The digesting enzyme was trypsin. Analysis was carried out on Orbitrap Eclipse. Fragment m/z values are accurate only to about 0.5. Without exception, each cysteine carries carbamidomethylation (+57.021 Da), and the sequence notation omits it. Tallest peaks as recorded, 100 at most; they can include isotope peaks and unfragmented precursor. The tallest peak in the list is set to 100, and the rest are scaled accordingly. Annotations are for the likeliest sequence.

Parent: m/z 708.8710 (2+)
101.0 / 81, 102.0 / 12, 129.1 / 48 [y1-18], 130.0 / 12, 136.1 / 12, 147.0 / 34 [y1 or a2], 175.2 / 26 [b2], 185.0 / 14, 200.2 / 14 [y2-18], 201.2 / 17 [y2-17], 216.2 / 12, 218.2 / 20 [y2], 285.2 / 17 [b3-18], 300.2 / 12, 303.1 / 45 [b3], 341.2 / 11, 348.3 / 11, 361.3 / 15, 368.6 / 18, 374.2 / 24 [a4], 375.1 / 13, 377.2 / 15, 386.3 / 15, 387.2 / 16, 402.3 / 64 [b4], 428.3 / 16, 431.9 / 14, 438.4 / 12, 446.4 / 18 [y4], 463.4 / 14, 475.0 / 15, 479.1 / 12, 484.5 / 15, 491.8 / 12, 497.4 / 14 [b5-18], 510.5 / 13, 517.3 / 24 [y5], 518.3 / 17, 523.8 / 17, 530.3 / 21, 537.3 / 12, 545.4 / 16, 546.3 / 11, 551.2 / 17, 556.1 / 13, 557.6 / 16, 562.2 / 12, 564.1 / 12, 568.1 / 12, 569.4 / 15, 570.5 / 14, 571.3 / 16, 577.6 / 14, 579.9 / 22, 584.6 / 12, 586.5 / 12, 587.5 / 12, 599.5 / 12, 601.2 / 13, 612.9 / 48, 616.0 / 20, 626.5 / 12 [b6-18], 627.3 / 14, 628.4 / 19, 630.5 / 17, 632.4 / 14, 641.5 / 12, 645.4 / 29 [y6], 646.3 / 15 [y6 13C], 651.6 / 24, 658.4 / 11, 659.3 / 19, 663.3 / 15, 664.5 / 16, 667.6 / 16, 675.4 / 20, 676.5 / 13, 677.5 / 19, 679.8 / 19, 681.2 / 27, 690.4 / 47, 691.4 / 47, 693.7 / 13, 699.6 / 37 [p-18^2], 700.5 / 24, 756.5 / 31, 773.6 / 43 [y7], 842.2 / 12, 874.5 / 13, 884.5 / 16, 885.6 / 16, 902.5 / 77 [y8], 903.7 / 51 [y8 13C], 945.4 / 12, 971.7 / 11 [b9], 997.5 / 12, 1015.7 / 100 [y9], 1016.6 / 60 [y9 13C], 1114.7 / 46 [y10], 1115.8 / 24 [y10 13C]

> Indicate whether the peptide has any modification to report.
No, there is none to report.

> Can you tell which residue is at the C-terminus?
Lysine, symbol K.

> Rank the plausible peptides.
SSQVIEQQAEVAK
ID confidence: very strong
Competing matches: n/a

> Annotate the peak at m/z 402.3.
You are looking at b4 at m/z 402.3, which corresponds to the first 4 residues (SSQV), charge 1+.

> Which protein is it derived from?
SAG-related sequence SRS22A (TGRH88_032100, A0A7J6K982), residues 28 to 40.

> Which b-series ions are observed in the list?
b2, b3, b4 and b9.

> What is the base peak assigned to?
m/z 1015.7 is due to y9, that is, the last 9 residues (IEQQAEVAK), charge 1+.